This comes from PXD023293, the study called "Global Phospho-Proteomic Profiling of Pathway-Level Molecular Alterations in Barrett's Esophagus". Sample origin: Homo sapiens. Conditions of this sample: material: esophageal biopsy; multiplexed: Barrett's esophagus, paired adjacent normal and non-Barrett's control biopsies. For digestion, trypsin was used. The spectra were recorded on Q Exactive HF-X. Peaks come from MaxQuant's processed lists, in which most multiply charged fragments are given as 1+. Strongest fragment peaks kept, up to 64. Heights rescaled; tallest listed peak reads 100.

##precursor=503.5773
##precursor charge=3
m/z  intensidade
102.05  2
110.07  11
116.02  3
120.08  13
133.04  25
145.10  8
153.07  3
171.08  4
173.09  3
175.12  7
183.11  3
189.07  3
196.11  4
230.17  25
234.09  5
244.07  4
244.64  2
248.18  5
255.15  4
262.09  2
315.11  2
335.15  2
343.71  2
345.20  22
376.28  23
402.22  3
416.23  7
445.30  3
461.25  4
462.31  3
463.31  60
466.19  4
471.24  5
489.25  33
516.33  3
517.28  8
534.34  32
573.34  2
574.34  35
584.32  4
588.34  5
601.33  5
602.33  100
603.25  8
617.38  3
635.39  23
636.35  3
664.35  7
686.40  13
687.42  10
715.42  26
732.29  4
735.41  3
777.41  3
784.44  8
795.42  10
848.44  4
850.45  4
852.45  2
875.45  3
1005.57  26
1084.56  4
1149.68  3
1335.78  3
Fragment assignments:
175.12  y1+
335.15  y2+
466.19  y3+
603.25  y4+
732.29  y5+
416.23  b2+
517.28  b3+
664.35  b4+
636.35  a4+
102.05  immonium E
110.07  immonium H
120.08  immonium F
133.04  immonium C(cam)
230.17  whole tag
Best candidate: (+229.16)-ADTFLEHMC(+57.02)R (0.90)
Elemental formula: C61[13C]4H102N17[15N]O19S2; Matched intensity: 19%; Bond coverage: 8 of 9; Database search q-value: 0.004; Protein: Pyruvate kinase PKM (PKM, P14618); Position in protein: 23-32; Species: Homo sapiens; Termini: one end was not made by the enzyme; Residues the ladder does not order: A1-D2